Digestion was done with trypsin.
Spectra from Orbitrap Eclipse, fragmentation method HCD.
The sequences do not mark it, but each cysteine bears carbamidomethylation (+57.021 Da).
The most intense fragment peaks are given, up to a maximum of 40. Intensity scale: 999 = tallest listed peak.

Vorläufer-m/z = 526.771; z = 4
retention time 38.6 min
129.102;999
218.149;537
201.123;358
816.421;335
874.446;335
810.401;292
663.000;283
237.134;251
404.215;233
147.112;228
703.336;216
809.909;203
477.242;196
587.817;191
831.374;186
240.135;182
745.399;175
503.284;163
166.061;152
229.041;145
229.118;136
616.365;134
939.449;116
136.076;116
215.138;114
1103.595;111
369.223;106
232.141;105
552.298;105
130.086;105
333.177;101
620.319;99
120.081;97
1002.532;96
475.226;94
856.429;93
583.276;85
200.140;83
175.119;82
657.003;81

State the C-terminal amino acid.
K = lysine.

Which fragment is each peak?
129.102 [y1-H2O]; 130.086 [y1-NH3]; 147.112 [y1]; 200.140 [y2-H2O]; 201.123 [a2]; 218.149 [y2]; 229.118 [b2]; 333.177 [y3]; 404.215 [y4]; 503.284 [y5]; 552.298 [y10 2+]; 587.817 [y11 2+]; 616.365 [y6]; 745.399 [y7]; 809.909 [y15 2+]; 831.374 [b7]; 856.429 [y8-H2O]; 874.446 [y8]; 1002.532 [y9]; 1103.595 [y10]

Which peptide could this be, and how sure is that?
VEEKSEEVATKEELVADAK
Assignment confidence: 0.99

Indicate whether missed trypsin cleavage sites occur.
Uncut after K4 and K11; total 2.

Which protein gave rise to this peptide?
Neurofilament medium polypeptide (NEFM, P07197), residues 588 to 606.